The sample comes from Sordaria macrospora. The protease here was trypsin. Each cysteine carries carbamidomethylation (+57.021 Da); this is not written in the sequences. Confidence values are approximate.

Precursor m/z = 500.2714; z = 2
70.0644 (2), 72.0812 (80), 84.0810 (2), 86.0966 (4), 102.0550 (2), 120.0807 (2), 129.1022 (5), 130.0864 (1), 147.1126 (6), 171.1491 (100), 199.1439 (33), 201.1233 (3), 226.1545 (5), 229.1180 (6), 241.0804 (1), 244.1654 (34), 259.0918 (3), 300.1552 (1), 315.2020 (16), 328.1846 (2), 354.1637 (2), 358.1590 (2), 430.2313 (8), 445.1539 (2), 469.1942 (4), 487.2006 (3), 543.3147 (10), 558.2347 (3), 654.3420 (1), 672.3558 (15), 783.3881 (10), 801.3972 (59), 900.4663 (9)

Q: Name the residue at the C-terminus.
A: It is lysine (K).

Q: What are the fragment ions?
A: {"y1 +K": 147.1126, "y2 +P": 244.1654, "y3 +A": 315.2020, "y4 +D": 430.2313, "y5 +L": 543.3147, "y6 +E": 672.3558, "y7 +E": 801.3972, "y8 +V": 900.4663, "b2 +VV": 199.1439, "b3 +E": 328.1846, "y1-H2O": 129.1022, "y1-NH3": 130.0864, "y2-H2O": 226.1545, "y6-H2O": 654.3420, "y7-H2O": 783.3881, "a2": 171.1491, "internal VE-CO": 201.1233, "internal VE": 229.1180, "internal EE-H2O": 241.0804, "internal EE": 259.0918, "internal LDA": 300.1552, "internal VEE": 358.1590, "internal EELD": 487.2006, "imm P": 70.0644, "imm V": 72.0812, "imm K-NH3": 84.0810, "imm L/I": 86.0966, "imm E": 102.0550}

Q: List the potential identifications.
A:
1) VVEELDAPK | 99%

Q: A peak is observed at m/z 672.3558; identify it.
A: That's y6 at m/z 672.3558, in other words the last 6 residues (ELDAPK), charge 1+.